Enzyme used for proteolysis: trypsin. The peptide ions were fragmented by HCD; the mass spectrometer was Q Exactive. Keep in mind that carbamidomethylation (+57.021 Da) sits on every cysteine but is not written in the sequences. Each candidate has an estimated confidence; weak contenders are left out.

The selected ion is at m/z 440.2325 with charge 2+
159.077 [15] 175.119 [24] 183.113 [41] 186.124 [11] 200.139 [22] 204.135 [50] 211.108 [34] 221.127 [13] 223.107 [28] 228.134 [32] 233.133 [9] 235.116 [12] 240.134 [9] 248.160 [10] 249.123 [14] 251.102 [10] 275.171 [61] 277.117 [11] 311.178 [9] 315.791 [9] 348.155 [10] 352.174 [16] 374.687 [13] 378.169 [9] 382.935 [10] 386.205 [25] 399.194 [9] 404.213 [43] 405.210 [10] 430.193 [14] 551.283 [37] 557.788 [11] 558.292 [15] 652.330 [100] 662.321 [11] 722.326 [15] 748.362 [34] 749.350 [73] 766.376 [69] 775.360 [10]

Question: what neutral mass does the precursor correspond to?
From (m/z − 1.00728) × 2 we get 878.450 Da.

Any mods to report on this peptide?
No modifications to list.

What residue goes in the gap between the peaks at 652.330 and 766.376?
It works out to 114.046, which fits asparagine (N) (residue mass 114.043).

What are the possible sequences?
LNTFEAGK (confident)

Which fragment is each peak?
652.330 → y6
749.350 → y7-NH3
766.376 → y7
275.171 → y3
204.135 → y2
404.213 → y4
551.283 → y5
748.362 → y7-H2O
211.108 → b2-NH3
228.134 → b2
386.205 → y4-H2O
200.139 → a2
249.123 → internal-TF
374.687 → y7-H2O^2
221.127 → internal-TF-CO
186.124 → y2-H2O
277.117 → internal-FE
348.155 → internal-FEA
378.169 → internal-TFE

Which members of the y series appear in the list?
y2, y3, y4, y5, y6 and y7.